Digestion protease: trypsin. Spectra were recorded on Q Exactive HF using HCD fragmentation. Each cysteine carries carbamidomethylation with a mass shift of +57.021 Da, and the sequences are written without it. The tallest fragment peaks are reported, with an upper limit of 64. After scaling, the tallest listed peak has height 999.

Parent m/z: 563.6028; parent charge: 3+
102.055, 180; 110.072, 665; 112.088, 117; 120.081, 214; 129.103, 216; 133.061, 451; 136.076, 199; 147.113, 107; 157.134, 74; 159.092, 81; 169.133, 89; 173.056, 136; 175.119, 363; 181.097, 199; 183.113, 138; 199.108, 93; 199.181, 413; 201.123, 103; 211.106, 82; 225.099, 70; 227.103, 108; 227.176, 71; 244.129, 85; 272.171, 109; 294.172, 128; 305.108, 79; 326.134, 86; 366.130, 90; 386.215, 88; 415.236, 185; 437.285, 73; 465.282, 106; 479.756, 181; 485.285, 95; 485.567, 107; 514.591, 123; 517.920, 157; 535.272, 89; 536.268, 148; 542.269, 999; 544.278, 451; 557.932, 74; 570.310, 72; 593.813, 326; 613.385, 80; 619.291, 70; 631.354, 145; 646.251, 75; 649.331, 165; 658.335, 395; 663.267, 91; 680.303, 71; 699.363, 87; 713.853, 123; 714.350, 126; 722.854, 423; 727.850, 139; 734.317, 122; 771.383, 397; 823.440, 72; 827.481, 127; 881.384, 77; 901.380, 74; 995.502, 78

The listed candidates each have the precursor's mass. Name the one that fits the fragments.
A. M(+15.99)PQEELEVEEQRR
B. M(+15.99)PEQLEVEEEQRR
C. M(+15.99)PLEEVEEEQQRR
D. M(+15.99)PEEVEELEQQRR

The peptide is M(+15.99)PEEVEELEQQRR (D). Ion matches (b and y): 3 for A, 4 for B, 4 for C and 9 for D.

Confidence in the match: 0.99
Peaks accounted for: Imm-E 102.055; Imm-R-NH3 112.088; y1+ 175.119; b2-CH4SO+ 181.097; y4++ 294.172; y6++ 415.236; y7++ 479.756; y12+++ 514.591; y8-H2O++ 535.272; prec-CH4SO+++ 542.269; y8++ 544.278; prec-NH3+++ 557.932; y4-NH3+ 570.310; y9++ 593.813; y10-H2O++ 649.331; y10++ 658.335; y11-H2O++ 713.853; y11-H2O++ 13C 714.350; y11++ 722.854; y12++ 771.383